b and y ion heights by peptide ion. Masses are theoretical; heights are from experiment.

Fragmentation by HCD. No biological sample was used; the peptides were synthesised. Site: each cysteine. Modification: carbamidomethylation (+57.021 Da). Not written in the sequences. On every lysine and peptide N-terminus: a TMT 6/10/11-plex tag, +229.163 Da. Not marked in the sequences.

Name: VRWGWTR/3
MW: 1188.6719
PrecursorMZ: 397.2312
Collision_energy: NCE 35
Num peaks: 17
175.119 76 y1
231.627 2 y3 2+
243.174 39 b2 2+
260.137 4 y4 2+
276.167 46 y2
329.239 35 b1
336.213 1 b3 2+
364.724 15 b4 2+
431.228 13 y6 2+
457.764 15 b5 2+
462.246 42 y3
485.340 6 b2
519.267 100 y4
705.347 53 y5
728.440 6 b4
861.448 2 y6
914.520 2 b5

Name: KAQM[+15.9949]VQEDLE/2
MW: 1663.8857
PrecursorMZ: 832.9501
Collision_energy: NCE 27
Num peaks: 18
148.060 2 y1
261.145 4 y2
376.171 1 y3
505.214 1 y4
516.817 10 b5 2+
580.847 19 b6 2+
587.428 7 b1
633.273 3 y5
645.368 26 b7 2+
658.465 3 b2
702.881 100 b8 2+
732.341 1 y6
759.424 50 b9 2+
786.524 4 b3
933.559 3 b4
1032.628 4 b5
1160.686 3 b6
1289.729 1 b7

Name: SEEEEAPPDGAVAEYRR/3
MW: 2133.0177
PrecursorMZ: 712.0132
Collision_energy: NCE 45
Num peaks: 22
175.119 54 y1
247.645 7 y3 2+
317.202 19 b1
331.220 2 y2
347.685 2 y5 2+
397.219 3 y6 2+
446.245 40 b2
461.249 15 y8 2+
494.283 5 y3
518.762 1 y9 2+
567.289 5 y10 2+
575.287 72 b3
615.815 2 y11 2+
623.326 1 y4
651.333 1 y12 2+
694.363 4 y5
704.330 100 b4
793.432 1 y6
833.373 79 b5
921.490 6 y8
1036.517 2 y9
1133.570 3 y10

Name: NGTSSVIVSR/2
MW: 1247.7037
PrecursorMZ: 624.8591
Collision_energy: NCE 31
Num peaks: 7
175.119 75 y1
676.346 25 b5
775.415 100 b6
888.499 75 b7
905.505 25 y9
987.567 25 b8
1074.599 25 b9

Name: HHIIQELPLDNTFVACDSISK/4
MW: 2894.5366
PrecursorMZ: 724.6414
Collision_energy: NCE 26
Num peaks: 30
309.190 3 b3 2+
365.732 3 b4 2+
376.276 34 y1
463.308 100 y2
469.744 4 y6 2+
494.282 13 b6 2+
513.954 2 b11 3+
547.637 16 b12 3+
550.824 25 b7 2+
554.797 3 y8 2+
576.392 16 y3
596.660 4 b13 3+
599.351 3 b8 2+
617.372 4 b3
629.682 11 b14 3+
653.361 5 b15 3+
655.893 5 b9 2+
663.424 20 y4
713.406 16 b10 2+
730.456 2 b4
770.428 11 b11 2+
778.451 15 y5
820.952 26 b12 2+
894.486 22 b13 2+
938.481 15 y6
944.020 23 b14 2+
979.539 15 b15 2+
1009.519 15 y7
1100.641 10 b7
1160.583 4 b18 2+

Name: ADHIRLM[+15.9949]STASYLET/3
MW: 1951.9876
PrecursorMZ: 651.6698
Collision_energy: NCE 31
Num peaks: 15
120.066 30 y1
249.108 10 y2
277.150 3 b3 2+
301.207 3 b1
411.743 2 b5 2+
416.234 26 b2
541.803 2 b7 2+
585.319 2 b8 2+
635.842 7 b9 2+
666.377 2 b4
671.361 23 b10 2+
714.877 98 b11 2+
796.409 100 b12 2+
852.951 30 b13 2+
917.472 5 b14 2+

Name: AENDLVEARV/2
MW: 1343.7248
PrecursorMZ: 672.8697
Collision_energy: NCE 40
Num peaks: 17
274.187 4 y2
301.207 18 b1
345.224 48 y3
430.250 13 b2
474.267 6 y4
544.293 9 b3
573.336 4 y5
614.330 5 b9 2+
659.320 100 b4
686.420 31 y6
772.404 50 b5
801.446 3 y7
871.472 21 b6
915.489 7 y8
1000.515 17 b7
1044.532 4 y9
1071.552 6 b8

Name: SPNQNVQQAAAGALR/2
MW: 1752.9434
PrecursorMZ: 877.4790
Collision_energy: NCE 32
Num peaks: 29
175.119 31 y1
288.203 5 y2
317.202 100 b1
359.240 2 y3
416.262 11 y4
487.299 11 y5
528.298 9 b3
558.336 13 y6
629.373 17 y7
656.357 13 b4
670.855 1 y13 2+
719.381 36 y14 2+
757.432 17 y8
770.399 21 b5
869.468 87 b6
885.490 29 y9
984.559 15 y10
997.526 16 b7
1098.601 25 y11
1125.585 11 b8
1196.622 12 b9
1226.660 12 y12
1267.659 12 b10
1338.696 10 b11
1340.703 7 y13
1395.718 5 b12
1437.756 94 y14
1466.755 8 b13
1579.839 12 b14

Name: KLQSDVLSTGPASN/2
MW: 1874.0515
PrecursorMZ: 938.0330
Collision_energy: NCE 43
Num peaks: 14
133.061 17 y1
220.093 33 y2
291.130 4 y3
388.183 25 y4
445.204 8 y5
587.428 67 b1
621.895 42 b7 2+
665.411 12 b8 2+
700.512 21 b2
828.571 17 b3
915.603 8 b4
1030.630 100 b5
1129.698 21 b6
1242.782 12 b7